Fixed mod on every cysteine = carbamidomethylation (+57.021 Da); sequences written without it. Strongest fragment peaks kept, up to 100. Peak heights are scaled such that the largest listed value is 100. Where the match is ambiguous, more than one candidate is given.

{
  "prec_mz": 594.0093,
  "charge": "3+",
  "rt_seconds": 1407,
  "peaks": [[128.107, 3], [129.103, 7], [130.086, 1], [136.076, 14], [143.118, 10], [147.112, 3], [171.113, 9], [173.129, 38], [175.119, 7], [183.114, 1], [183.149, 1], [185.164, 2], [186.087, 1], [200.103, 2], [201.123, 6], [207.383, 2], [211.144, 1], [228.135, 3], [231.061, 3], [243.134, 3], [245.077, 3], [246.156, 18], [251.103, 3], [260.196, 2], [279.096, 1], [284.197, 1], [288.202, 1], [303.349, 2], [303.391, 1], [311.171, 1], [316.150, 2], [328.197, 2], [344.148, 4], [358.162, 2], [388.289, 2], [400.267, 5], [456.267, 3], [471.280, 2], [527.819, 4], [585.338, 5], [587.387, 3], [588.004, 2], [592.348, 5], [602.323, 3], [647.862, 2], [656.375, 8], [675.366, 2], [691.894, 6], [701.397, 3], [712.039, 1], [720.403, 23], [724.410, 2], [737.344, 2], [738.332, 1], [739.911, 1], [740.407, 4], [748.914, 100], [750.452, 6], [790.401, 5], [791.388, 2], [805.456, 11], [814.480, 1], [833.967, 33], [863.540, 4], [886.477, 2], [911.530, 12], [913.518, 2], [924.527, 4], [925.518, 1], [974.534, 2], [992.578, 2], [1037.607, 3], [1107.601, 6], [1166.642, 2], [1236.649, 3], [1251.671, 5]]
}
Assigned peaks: 175.119 (y1 +R), 246.156 (y2 +A), 585.338 (y5 +PLE), 471.280 (y8(2+) +SLR), 527.819 (y9(2+) +L), 592.348 (y10(2+) +E), 656.375 (y11(2+) +Q), 691.894 (y12(2+) +A), 720.403 (y13(2+) +G), 748.914 (y14(2+) +G), 805.456 (y15(2+) +I), 833.967 (y16(2+) +G), 171.113 (b2 +LG), 284.197 (b3 +I), 724.410 (y6-NH3), 924.527 (y8-NH3), 1037.607 (y9-NH3), 647.862 (y11-NH3(2+)), 739.911 (y14-H2O(2+)), 740.407 (y14-NH3(2+)), 143.118 (a2), 588.004 (precursor-H2O(3+)), 173.129 (internal LS-CO), 183.114 (internal LS-H2O), 183.149 (internal PL-CO), 186.087 (internal GGA), 200.103 (internal AQ), 201.123 (internal LS), 211.144 (internal PL), 228.135 (internal GIG), 243.134 (internal EL)
What it could be:
1. LGIGGAQELSLRPLEAR (99%)
Modified residues: none
Theoretical neutral mass: 1779.0003 Da
Error: +3.2 ppm
Matched intensity: 69%
Backbone bonds with an ion: 12 of 16
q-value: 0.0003
Taxon: Homo sapiens
Neutral mass: 1779.006 Da
Order not shown by the fragments: S10-R12, P13-E15

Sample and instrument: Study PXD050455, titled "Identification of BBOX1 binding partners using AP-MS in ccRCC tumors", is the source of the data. Origin (species): Homo sapiens. Conditions of this sample: material: cell-derived xenograft tumor; extract: HA-agarose immunoprecipitate, tryptic digest. Digested with trypsin. How were the spectra acquired? On Q Exactive HF, using HCD.